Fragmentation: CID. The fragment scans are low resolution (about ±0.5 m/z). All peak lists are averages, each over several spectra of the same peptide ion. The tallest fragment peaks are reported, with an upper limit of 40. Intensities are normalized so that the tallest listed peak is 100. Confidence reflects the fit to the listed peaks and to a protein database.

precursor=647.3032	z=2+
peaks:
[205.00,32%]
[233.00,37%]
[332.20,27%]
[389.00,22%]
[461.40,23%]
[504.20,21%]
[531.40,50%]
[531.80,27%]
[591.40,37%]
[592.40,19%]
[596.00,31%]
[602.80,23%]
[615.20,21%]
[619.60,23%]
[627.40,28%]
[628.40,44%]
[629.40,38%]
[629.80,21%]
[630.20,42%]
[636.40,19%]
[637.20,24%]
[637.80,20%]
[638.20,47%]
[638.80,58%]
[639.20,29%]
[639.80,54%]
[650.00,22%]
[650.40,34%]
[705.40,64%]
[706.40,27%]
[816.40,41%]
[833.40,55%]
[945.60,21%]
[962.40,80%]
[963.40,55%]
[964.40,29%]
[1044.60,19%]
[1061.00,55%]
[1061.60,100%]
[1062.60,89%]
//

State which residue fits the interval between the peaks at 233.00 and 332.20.
The difference is 99.20, which corresponds to valine (V), residue mass 99.07.

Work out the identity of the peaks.
m/z 389.00: y3 +ELK
m/z 504.20: y4 +D
m/z 591.40: y5 +S
m/z 705.40: y6 +N
m/z 833.40: y7 +Q
m/z 962.40: y8 +E
m/z 1061.60: y9 +V
m/z 531.40: y9(2+)
m/z 233.00: b2 +TM
m/z 332.20: b3 +V
m/z 461.40: b4 +E
m/z 1044.60: y9-NH3
m/z 205.00: a2
m/z 638.20: p-H2O(2+)
m/z 592.40: y5 M+1
m/z 706.40: y6 M+1
m/z 963.40: y8 M+1

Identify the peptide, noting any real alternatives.
#1 TMVEQNSDELK 99%

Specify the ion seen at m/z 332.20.
The annotation at m/z 332.20 is b3, which stands for the first 3 residues (TMV), charge 1+.